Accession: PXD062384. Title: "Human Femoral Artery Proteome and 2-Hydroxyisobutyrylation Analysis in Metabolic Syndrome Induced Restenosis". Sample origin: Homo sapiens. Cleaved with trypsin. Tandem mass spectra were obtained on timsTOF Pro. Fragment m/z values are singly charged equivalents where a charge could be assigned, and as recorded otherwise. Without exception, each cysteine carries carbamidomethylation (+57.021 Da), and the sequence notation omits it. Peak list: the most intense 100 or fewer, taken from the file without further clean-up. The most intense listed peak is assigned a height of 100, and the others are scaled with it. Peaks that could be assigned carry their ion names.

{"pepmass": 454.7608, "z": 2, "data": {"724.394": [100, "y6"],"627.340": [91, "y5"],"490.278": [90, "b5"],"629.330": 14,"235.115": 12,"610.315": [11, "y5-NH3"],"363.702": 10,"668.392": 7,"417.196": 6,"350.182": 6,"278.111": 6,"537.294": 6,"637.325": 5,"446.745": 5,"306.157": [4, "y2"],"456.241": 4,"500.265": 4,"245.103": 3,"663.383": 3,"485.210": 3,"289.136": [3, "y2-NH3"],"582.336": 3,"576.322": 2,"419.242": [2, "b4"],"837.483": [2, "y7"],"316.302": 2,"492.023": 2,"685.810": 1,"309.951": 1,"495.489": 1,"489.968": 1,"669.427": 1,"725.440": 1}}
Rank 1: ALPHAIMR, probability 99%
PTMs: none
Elemental formula: C40H69N13O9S
Monoisotopic mass: 907.5062 Da
Cleavage: one end was not made by the enzyme
Order taken from the database: M7-R8